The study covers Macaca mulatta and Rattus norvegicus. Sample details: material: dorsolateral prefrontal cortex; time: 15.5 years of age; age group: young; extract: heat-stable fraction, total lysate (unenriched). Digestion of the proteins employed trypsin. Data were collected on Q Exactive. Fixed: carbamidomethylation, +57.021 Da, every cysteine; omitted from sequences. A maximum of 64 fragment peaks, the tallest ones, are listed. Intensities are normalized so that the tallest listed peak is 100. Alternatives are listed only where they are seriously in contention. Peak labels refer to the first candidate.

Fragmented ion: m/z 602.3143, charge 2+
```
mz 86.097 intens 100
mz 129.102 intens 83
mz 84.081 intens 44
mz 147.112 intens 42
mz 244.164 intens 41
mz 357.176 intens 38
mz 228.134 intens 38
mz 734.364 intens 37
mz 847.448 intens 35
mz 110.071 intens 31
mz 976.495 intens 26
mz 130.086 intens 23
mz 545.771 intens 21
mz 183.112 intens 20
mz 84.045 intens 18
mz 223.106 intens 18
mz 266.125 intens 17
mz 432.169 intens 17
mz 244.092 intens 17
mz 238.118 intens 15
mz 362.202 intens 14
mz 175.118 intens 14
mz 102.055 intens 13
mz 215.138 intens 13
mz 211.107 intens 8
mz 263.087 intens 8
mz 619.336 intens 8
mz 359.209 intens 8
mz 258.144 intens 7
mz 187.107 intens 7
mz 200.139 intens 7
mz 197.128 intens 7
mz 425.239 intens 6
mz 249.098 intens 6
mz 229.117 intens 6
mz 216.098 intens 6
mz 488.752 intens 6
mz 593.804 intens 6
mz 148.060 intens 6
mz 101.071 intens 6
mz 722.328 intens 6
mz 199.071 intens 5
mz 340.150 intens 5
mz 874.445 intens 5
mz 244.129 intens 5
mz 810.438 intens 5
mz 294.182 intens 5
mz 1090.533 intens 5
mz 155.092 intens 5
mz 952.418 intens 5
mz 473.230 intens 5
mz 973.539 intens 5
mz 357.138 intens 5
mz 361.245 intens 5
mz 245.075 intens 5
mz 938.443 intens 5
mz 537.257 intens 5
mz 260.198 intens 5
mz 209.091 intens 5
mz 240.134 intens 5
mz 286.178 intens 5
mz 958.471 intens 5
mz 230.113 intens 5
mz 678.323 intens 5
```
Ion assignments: [(147.112, "y(1) +K"), (362.202, "y(3) +SQ"), (619.336, "y(5) +KE"), (734.364, "y(6) +D"), (847.448, "y(7) +I"), (976.495, "y(8) +E"), (488.752, "y(8)++"), (1090.533, "y(9) +N"), (545.771, "y(9)++"), (228.134, "b(2) +LN"), (357.176, "b(3) +E"), (129.102, "y(1)-H2O"), (130.086, "y(1)-NH3"), (258.144, "y(2)-NH3"), (473.230, "y(4)-H2O"), (537.257, "y(9)-NH3++"), (211.107, "b(2)-NH3"), (340.150, "b(3)-NH3"), (200.139, "a(2)"), (593.804, "precursor-NH3++"), (216.098, "internal SQ"), (229.117, "internal ID"), (244.092, "internal NE"), (244.129, "internal DK"), (84.045, "immonium E-H2O"), (84.081, "immonium K-NH3"), (86.097, "immonium L/I"), (101.071, "immonium Q"), (102.055, "immonium E")]
ID: LNEIDKESQK (prob. 0.99)
Modified residues: none | Formula: C50H86N14O20 | Monoisotopic mass: 1202.6143 Da | Error: -0.2 ppm | Observed mass: 1202.614 Da | Order not shown by the fragments: K6-E7, S8-Q9